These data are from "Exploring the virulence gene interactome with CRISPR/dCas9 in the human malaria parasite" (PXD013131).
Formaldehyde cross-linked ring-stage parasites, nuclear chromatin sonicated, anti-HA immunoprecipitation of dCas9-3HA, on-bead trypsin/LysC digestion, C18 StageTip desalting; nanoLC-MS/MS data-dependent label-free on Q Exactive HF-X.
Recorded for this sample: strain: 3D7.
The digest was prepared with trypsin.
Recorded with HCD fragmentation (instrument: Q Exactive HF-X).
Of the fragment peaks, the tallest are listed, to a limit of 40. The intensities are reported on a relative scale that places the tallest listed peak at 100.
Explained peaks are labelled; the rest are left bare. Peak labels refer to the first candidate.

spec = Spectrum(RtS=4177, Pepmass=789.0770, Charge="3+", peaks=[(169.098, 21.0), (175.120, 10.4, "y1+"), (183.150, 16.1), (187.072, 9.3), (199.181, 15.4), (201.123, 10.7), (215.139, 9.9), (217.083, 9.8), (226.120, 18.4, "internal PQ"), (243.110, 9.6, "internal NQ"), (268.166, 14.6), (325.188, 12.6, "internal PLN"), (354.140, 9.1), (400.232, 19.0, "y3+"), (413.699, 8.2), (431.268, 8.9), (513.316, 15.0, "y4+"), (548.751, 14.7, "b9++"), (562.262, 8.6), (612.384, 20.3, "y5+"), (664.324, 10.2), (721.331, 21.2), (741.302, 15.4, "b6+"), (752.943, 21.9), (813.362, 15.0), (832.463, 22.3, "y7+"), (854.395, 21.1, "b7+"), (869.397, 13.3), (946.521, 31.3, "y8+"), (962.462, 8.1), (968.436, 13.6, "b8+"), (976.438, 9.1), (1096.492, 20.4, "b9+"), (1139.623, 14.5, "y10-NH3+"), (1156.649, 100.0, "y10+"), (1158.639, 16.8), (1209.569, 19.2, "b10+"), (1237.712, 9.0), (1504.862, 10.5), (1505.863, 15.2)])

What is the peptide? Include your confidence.
NNNHNFINQLPLNGYVLPQR, almost certain

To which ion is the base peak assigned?
It is y10+ at m/z 1156.649: the last 10 residues (PLNGYVLPQR), charge 1+.